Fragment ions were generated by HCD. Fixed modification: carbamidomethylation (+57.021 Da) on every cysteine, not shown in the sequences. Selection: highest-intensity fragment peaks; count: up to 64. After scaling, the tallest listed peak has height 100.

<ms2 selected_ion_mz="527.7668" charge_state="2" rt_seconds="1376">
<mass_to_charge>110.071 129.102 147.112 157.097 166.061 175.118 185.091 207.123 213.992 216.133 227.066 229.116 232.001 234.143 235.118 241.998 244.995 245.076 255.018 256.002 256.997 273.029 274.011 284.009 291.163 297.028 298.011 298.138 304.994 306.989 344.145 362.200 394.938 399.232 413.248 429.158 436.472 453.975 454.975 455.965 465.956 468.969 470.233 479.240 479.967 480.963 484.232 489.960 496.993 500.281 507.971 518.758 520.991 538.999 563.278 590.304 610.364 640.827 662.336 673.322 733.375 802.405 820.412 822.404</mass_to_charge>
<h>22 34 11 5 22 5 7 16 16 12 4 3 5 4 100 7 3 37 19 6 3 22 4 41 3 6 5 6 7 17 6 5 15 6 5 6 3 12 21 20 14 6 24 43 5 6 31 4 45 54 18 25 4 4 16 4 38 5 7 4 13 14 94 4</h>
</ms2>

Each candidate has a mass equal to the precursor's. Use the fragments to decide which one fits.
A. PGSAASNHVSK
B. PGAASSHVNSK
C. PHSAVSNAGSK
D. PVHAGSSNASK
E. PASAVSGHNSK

PHSAVSNAGSK (C). Matched b and y ions by option: 3 for A, 3 for B, 10 for C, 3 for D and 3 for E.

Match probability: 99%
Peak identities: Imm-H 110.071, y1-H2O 129.102, y1 147.112, a2 207.123, y2-H2O 216.133, y2 234.143, b2 235.118, y3 291.163, y4 362.200, y10-H2O++ 470.233, y10++ 479.240, precursor-H2O++ 518.758, y6 563.278, y7 662.336, y8 733.375, y9-H2O 802.405, y9 820.412